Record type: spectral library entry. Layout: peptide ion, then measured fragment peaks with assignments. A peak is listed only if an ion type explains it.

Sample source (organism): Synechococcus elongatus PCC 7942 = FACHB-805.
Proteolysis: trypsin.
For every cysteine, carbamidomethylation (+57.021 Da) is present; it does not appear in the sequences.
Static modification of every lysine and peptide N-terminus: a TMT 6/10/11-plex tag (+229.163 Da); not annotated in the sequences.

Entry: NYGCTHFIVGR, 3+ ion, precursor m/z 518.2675
110.072	78	imm. H
120.081	12	imm. F
133.043	5	imm. C(cam)
136.076	11	imm. Y
158.093	11	y1-NH3
175.119	26	y1
215.114	8	y2-NH3
230.170	100	tag ion
232.141	6	y2
314.182	6	y3-NH3
331.209	9	y3
344.214	10	b1
444.293	26	y4
481.721	6	b6(2+)
507.277	8	b2
564.298	18	b3
591.361	39	y5
696.335	12	a4
724.328	21	b4
728.418	9	y6
797.381	10	a5
825.376	13	b5
Confidence in the match: confident, 99%

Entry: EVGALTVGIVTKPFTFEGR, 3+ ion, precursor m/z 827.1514
112.087	7	imm. R-NH3
120.081	12	imm. F
158.093	10	y1-NH3
171.113	6	GI internal
175.119	27	y1
228.135	6	VGA internal
230.171	100	tag ion
232.141	42	y2
331.218	20	a1
359.213	57	b1
430.286	9	a2
458.282	21	b2
459.313	6	TK internal
515.303	19	b3
558.345	8	a4
586.340	41	b4
609.299	5	y5
656.366	8	y9(2+)
671.429	7	a5
699.424	46	b5
705.901	8	y10(2+)
782.462	14	b6-H2O
790.955	7	y12(2+)
800.471	30	b6
814.014	12	b12(2+)
836.394	6	y7-NH3
853.421	54	y7
881.530	8	b7-H2O
891.011	6	y14(2+)
899.540	9	b7
956.562	36	b8
1011.584	6	y17(2+)
1061.117	6	y18(2+)
1069.646	12	b9
1168.717	6	b10
1210.679	8	y8
1311.727	22	y9
1410.794	15	y10
1580.901	20	y12
1679.972	6	y13
1781.019	6	y14
Confidence in the match: confident, 99%

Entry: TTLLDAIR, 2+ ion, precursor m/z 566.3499
112.087	9	imm. R-NH3
158.093	18	y1-NH3
175.119	97	y1
230.171	100	tag ion
271.177	13	y2-NH3
288.203	7	y2
303.223	6	a1
331.218	9	b1
359.240	60	y3
432.266	12	b2
517.356	6	a3
545.350	18	b3
557.346	5	precursor-H2O(2+)
658.434	7	b4
773.461	52	b5
801.485	8	y7
844.501	20	b6
Confidence in the match: confident, 99%

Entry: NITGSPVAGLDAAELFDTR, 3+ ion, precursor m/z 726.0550
112.087	7	imm. R-NH3
115.087	7	AA-CO internal
120.081	19	imm. F
143.082	5	AA internal
143.118	12	VA-CO internal
158.093	10	y1-NH3
169.134	25	PV-CO internal
171.113	9	VA internal
175.119	35	y1
187.071	7	DA internal
197.129	14	PV internal
201.087	7	AE internal
229.119	7	LD internal
230.171	24	tag ion
242.150	6	AGL internal
258.109	6	DAA internal
259.140	9	y2-NH3
268.166	8	PVA internal
276.167	100	y2
286.140	8	GLD internal
344.213	16	b1
357.177	10	AGLD internal
391.194	7	y3
429.303	8	a2
457.297	23	b2
538.262	9	y4
558.345	17	b3
615.366	25	b4
651.346	18	y5
674.404	16	a5
684.388	57	b5-H2O
702.399	85	b5
780.387	14	y6
851.426	19	y7
870.525	9	a7
898.521	25	b7
922.463	23	y8
969.557	11	b8
1026.579	23	b9
1037.491	22	y9
1207.597	13	y11
1278.633	9	y12
Confidence in the match: confident, 99%

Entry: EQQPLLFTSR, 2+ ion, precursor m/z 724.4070
112.087	9	imm. R-NH3
120.081	15	imm. F
158.093	9	y1-NH3
175.119	34	y1
183.149	6	PL-CO internal
211.144	8	PL internal
230.170	100	tag ion
245.124	8	y2-NH3
249.124	4	FT internal
262.151	5	y2
324.228	5	PLL internal
331.218	14	a1
346.172	6	y3-NH3
359.213	24	b1
363.198	7	y3
459.277	4	a2
487.272	22	b2
493.240	4	y4-NH3
510.268	6	y4
587.335	15	a3
615.330	41	b3
623.350	4	y5
715.405	9	precursor-H2O(2+)
715.897	8	precursor-NH3(2+)
797.470	7	a5
816.461	5	y7-NH3
825.467	25	b5
833.488	26	y7
938.552	17	b6
944.524	4	y8-NH3
961.545	8	y8
1072.584	5	y9-NH3
1085.620	7	b7
1089.607	18	y9
Confidence in the match: confident, 99%